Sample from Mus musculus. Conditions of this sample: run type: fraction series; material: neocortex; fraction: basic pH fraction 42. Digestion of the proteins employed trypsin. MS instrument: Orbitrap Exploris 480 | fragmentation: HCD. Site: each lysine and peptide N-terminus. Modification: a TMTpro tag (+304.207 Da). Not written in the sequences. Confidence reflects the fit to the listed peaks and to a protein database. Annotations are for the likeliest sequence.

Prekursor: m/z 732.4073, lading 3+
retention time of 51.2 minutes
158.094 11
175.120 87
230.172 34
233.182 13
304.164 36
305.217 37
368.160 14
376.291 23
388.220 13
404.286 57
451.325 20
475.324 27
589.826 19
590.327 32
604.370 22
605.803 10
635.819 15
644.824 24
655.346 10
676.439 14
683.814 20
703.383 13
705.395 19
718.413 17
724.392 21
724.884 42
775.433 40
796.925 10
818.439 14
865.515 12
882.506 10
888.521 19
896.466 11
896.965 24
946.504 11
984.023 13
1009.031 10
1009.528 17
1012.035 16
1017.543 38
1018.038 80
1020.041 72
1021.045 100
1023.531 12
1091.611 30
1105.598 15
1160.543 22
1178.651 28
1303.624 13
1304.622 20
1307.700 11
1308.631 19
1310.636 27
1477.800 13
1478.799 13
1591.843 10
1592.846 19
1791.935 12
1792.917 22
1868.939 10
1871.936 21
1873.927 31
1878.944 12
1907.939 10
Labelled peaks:
158.094 y1-NH3
175.120 y1
304.164 y2
305.217 tag ion
376.291 a1
404.286 b1
475.324 b2
589.826 y7++
604.370 b3
718.413 b4
775.433 b5
865.515 y4
888.521 b6
896.466 y13++
1091.611 y6
1178.651 y7
1307.700 y8
1477.800 y10
1478.799 y10 iso1
1591.843 y11
1592.846 y11 iso1
1791.935 y13
ID: VAENGLESPEKEER
How sure: firm, 99%
Monoisotopic mass: 2194.1727 Da; Mass error: +12.5 ppm; Taxon: Mus musculus; Residues the ladder does not order: P9-E10, K11-E12